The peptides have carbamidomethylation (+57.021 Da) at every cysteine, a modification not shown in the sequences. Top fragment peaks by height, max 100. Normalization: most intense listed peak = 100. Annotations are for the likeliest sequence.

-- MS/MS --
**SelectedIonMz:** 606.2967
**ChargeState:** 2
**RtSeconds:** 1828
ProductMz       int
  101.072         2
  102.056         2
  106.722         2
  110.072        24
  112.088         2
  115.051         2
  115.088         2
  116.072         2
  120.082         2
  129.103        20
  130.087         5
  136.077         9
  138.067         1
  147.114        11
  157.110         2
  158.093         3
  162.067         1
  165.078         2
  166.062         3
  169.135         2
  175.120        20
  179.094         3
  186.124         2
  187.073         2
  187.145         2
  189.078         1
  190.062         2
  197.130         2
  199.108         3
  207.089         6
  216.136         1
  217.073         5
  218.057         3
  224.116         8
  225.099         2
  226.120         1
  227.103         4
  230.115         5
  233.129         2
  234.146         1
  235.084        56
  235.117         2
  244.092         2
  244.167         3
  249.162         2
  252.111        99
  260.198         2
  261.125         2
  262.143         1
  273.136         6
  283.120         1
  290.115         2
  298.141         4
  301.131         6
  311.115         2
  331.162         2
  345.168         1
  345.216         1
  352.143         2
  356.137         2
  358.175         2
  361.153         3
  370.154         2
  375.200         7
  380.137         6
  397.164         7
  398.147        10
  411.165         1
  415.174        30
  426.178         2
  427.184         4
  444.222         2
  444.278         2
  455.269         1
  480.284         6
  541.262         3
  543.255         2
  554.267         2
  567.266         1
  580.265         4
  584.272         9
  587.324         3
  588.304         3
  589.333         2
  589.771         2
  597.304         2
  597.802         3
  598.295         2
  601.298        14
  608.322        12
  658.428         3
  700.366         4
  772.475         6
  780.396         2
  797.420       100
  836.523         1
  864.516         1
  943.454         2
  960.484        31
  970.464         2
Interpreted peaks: y1 at 175.12, y3 at 375.20, y5 at 601.30, y6 at 700.37, y7 at 797.42, y8 at 960.48, b2 at 252.11, b3 at 415.17, y1-H2O at 157.11, y1-NH3 at 158.09, y3-NH3 at 358.18, y5-NH3 at 584.27, y7-NH3 at 780.40, y8-NH3 at 943.45, b2-NH3 at 235.08, b3-H2O at 397.16, b3-NH3 at 398.15, a2 at 224.12, internal PV-CO at 169.14, internal PV at 197.13, internal PE-CO at 199.11, internal PE at 227.10, internal YP-CO at 233.13, internal YP at 261.13, internal HY-CO at 273.14, internal PEA at 298.14, internal HY at 301.13, internal PEAE at 427.18, E immonium at 102.06, H immonium at 110.07, R-NH3 immonium at 112.09, Y immonium at 136.08
Sequences that fit:
1. NHYPVPEAER (99%)
Modifications: none
Calculated mass: 1210.5731 Da
Precursor mass error: +4.8 ppm
Matched intensity: 71%
Bond coverage: 6 of 9
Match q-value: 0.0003
Measured neutral mass: 1210.579 Da
Residues whose order the peaks leave open: N1-H2, P6-E7, A8-E9

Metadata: Organism(s): Candida albicans. Sample conditions: material: isolated mitochondria; extract: FASP trypsin digest. The protein sample was treated with trypsin for digestion. Instrument and fragmentation method: LTQ Orbitrap Elite, HCD.